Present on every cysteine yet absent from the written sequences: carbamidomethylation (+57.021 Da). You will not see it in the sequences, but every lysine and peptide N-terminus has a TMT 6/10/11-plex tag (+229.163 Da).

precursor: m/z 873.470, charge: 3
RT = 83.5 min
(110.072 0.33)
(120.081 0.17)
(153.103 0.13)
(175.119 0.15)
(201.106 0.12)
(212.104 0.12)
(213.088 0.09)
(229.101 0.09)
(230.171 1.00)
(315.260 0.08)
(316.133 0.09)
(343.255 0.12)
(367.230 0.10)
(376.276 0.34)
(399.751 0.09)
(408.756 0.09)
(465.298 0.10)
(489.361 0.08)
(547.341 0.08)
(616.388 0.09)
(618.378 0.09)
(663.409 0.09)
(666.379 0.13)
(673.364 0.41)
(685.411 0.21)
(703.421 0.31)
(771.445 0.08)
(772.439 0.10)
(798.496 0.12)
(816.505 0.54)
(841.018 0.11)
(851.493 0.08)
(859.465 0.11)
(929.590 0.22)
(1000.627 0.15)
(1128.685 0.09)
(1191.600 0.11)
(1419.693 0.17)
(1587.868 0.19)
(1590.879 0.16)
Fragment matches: 175.119 [y1 +R], 673.364 [y6], 772.439 [y7 +V], 859.465 [y8 +S], 1191.600 [y12], 1419.693 [y14 +PM], 343.255 [b1 +L], 616.388 [b4 +SVS], 703.421 [b5 +S], 816.505 [b6 +L], 929.590 [b7 +L], 1000.627 [b8 +A], 1128.685 [b10 +AG], 685.411 [b5-H2O], 798.496 [b6-H2O], 315.260 [a1], 201.106 [internal PM-CO], 212.104 [internal PN], 229.101 [internal PM], 316.133 [internal PMS], 230.171 [intact tag]
Candidate: LSVSSLLAAGAPMSSSASVPNLSSR [0.90]
Elemental formula: C108[13C]4H193N30[15N]O38S; Monoisotopic mass: 2617.3948 Da; Backbone bonds with an ion: 13 of 24; Order not fixed by the main ion series: S2-S4, A9-G10, P12-M13, S14-A17, P20-S24

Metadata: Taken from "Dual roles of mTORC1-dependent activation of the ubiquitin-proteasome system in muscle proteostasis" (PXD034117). Organism: Mus musculus. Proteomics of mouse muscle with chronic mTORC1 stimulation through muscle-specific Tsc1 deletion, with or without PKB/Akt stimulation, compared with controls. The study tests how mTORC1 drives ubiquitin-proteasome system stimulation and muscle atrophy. Recorded for this sample: material: skeletal muscle. Digestion protease: trypsin. Tandem mass spectra were obtained on Q Exactive HF.